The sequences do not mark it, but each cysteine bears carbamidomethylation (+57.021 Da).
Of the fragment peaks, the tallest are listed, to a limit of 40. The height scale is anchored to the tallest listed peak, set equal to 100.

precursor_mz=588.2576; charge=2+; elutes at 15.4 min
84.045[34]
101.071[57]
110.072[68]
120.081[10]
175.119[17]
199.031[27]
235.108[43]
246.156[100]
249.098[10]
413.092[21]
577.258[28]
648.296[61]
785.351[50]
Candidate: DFQHASEDAR (confident)
Calculated monoisotopic mass: 1174.5003 Da
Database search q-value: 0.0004
Protein's organism: Homo sapiens
Matched peaks:
* 175.119 = y_1
* 246.156 = y_2
* 577.258 = y_5
* 648.296 = y_6
* 785.351 = y_7
* 235.108 = a_2
* 84.045 = imm(E-18)
* 101.071 = imm(Q)
* 110.072 = imm(H)
* 120.081 = imm(F)

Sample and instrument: Material from Homo sapiens was analysed. Conditions of this sample: material: neutrophil extracellular trap proteins (nuclease-released); treatment: A23187 (calcium ionophore); dose: 3.8 µM; time: 4 h stimulation; medium: RPMI 1640 with 2% human AB serum. The peptides come from proteins digested with trypsin. Acquisition instrument: Q Exactive.